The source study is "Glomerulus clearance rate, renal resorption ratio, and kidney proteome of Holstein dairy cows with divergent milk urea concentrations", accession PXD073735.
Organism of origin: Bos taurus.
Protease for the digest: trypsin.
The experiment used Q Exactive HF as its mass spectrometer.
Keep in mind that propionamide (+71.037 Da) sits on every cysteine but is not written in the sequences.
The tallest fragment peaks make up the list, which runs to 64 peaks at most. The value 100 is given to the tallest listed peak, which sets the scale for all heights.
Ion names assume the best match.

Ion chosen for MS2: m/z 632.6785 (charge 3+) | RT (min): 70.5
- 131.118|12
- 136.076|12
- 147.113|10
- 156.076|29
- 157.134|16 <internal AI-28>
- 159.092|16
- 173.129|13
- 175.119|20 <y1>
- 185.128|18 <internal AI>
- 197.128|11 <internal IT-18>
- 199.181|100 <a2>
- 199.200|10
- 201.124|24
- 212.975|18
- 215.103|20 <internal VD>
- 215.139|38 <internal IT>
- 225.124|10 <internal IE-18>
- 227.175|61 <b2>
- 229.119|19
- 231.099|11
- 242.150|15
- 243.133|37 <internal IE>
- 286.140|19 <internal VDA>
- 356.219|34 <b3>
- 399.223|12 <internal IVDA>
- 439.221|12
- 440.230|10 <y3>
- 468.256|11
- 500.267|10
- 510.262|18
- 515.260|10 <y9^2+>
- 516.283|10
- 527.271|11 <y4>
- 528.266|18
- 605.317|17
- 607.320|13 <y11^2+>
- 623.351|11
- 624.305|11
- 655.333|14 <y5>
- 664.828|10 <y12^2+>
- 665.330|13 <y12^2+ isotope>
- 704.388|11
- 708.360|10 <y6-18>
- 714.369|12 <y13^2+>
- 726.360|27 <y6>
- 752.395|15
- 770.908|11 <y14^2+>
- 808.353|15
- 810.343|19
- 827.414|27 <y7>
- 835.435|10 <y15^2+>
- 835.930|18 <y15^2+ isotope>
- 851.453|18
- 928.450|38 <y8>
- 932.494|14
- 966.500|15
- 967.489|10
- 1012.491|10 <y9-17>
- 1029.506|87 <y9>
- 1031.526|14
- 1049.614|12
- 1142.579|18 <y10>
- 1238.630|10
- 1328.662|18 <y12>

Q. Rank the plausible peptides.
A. IIEIVDAITTTAQSHQR
Probability correct: 0.99

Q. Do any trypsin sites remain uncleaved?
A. Zero.

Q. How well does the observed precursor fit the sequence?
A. Computed m/z 632.6777, giving +1.3 ppm error.

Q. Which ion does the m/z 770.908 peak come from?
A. The identity of the m/z 770.908 peak is y14^2+: the last 14 residues (IVDAITTTAQSHQR), charge 2+.